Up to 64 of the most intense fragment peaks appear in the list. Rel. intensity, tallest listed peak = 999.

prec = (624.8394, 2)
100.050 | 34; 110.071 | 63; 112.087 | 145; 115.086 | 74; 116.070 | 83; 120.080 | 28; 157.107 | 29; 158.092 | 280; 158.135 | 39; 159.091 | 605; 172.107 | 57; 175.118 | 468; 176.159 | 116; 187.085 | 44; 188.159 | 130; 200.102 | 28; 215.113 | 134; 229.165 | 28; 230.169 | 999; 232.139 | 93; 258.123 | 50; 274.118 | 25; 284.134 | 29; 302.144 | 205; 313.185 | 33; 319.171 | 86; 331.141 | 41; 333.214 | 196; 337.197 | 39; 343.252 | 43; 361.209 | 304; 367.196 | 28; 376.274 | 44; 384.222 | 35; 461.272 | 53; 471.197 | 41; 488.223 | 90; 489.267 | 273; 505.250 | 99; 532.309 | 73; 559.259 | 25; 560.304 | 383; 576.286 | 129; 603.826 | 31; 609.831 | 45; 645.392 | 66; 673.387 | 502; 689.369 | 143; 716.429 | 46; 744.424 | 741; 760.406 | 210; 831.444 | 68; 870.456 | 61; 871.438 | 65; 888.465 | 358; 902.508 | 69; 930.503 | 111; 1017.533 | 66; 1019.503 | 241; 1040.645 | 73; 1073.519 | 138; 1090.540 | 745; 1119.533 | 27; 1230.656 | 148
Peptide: [+229.1629]-MQALAWSGR
Conf.: 99%
Mods: a TMT 6/10/11-plex tag on the N-terminus; Theoretical neutral mass: 1247.6648 Da; Precursor mass error: -0.4 ppm; Intensity explained: 76%; Bonds covered: 8 of 8; Precursor neutral mass: 1247.664 Da; Stretches of unproven order: none
Identified fragments:
  175.118 y1
  232.139 y2
  319.171 y3
  505.250 y4
  576.286 y5
  689.369 y6
  760.406 y7
  888.465 y8
  361.209 b1
  489.267 b2
  560.304 b3
  673.387 b4
  744.424 b5
  930.503 b6
  1017.533 b7
  157.107 y1-H2O
  158.092 y1-NH3
  215.113 y2-NH3
  302.144 y3-NH3
  488.223 y4-NH3
  559.259 y5-NH3
  870.456 y8-H2O
  871.438 y8-NH3
  333.214 a1
  461.272 a2
  532.309 a3
  645.392 a4
  716.429 a5
  902.508 a6
  172.107 QA-CO internal
  200.102 QA internal
  258.123 AW internal
  274.118 WS internal
  313.185 QAL internal
  331.141 WSG internal
  384.222 QALA internal
  112.087 immonium R-NH3
  159.091 immonium W
  230.169 intact tag

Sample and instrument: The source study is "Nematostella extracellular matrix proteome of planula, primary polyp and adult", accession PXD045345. Material from Nematostella vectensis was analysed. Recorded for this sample: material: decellularized mesoglea (extracellular matrix). Proteins were digested with trypsin. The instrument was Q Exactive.